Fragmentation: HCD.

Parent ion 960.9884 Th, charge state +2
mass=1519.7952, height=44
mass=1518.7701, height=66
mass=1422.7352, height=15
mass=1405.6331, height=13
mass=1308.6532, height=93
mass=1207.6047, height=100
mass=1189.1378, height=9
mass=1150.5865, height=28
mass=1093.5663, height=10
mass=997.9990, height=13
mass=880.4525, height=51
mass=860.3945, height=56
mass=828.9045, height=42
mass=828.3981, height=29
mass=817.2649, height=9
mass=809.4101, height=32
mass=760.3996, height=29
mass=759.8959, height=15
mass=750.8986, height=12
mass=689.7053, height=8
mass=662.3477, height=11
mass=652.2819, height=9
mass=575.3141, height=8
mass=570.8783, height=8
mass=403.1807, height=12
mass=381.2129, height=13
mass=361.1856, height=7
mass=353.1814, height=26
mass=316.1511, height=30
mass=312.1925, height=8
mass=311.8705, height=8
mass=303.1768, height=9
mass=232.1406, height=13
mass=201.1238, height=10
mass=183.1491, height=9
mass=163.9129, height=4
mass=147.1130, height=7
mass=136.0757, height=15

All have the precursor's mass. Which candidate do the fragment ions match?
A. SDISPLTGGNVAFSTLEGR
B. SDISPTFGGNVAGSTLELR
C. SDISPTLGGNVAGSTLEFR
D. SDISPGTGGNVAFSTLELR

Option A: SDISPLTGGNVAFSTLEGR. Series b and y, matched ions: 15 for A, 4 for B, 10 for C and 5 for D.

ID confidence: high, 99%
Fragment matches:
201.1238 internal-IS
232.1406 y(2)
312.1925 internal-PLT
316.1511 b(3)
361.1856 y(3)
403.1807 b(4)
575.3141 y(5)
662.3477 y(6)
750.8986 y(15)-H2O++
759.8959 y(15)++
809.4101 y(7)
828.3981 b(9)
880.4525 y(8)
1093.5663 y(10)
1150.5865 y(11)
1207.6047 y(12)
1308.6532 y(13)
1518.7701 y(15)